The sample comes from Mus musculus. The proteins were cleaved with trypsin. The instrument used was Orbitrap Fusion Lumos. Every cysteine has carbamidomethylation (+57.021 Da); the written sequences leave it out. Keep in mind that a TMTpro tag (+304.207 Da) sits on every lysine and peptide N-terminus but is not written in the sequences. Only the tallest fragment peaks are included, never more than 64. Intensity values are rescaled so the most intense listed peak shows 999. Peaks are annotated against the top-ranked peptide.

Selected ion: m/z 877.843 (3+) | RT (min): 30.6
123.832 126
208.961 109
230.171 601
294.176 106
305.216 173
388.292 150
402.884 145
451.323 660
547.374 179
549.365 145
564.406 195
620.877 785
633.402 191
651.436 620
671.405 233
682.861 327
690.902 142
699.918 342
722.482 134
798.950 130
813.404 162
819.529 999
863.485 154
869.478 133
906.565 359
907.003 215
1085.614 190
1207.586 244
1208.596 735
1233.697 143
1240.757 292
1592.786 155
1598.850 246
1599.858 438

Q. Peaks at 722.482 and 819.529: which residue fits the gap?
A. Gap 97.047: proline (P), residue mass 97.053.

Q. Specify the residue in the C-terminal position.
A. Lysine [K].

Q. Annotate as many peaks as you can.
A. intact tag at 305.216; y1 at 451.323; y2-NH3 at 547.374; y2 at 564.406; b6²⁺ at 620.877; y3 at 651.436; b7²⁺ at 671.405; b8-H2O²⁺ at 690.902; b8²⁺ at 699.918; y4 at 722.482; b10²⁺ at 798.950; y5 at 819.529; b11²⁺ at 863.485; y6 at 906.565; b12²⁺ at 907.003; y9 at 1233.697; b6 at 1240.757

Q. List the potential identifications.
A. KSTSIDTGPTESPASLK (0.99)

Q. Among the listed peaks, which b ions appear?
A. b6, b7, b8, b10, b11 and b12.

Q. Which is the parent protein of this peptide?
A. Intersectin-1 (Itsn1, Q9Z0R4), residues 968 to 984.